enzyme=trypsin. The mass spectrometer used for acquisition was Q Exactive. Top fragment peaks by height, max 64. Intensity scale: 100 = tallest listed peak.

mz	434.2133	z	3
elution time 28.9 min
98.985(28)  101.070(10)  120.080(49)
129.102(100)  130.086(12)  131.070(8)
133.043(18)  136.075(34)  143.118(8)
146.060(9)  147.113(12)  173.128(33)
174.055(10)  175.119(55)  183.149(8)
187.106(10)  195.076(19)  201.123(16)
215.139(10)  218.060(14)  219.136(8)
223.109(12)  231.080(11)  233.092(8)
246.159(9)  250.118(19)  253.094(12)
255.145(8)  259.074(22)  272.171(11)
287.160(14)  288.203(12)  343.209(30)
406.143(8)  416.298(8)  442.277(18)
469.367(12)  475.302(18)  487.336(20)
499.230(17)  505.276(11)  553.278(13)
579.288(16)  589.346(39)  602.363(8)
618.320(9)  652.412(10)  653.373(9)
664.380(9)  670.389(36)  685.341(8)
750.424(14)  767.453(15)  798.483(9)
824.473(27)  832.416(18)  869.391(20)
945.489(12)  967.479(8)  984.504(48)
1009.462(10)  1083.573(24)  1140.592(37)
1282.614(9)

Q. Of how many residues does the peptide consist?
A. The peptide has 11 residues.

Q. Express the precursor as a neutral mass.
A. It comes to 1299.618 Da, via (m/z − 1.00728) × 3.

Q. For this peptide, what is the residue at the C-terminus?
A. Residue: arginine (R).

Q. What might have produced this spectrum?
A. C[+57.0215]GVC[+57.0215]GPPLRER
ID confidence: almost certain

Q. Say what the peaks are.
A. y1 175.119 | y8 984.504 | y10 1140.592 | y7 824.473 | y9 1083.573 | a1 133.043 | y6 767.453 | b2 218.060 | y6-NH3 750.424 | y5-NH3 653.373 | y8-NH3 967.479
Apparently also in the isolation window: KVEIDDDAKLR (3+), giving y2 288.203 | y3 416.298 | y4 487.336 | y5 602.363 | y7 832.416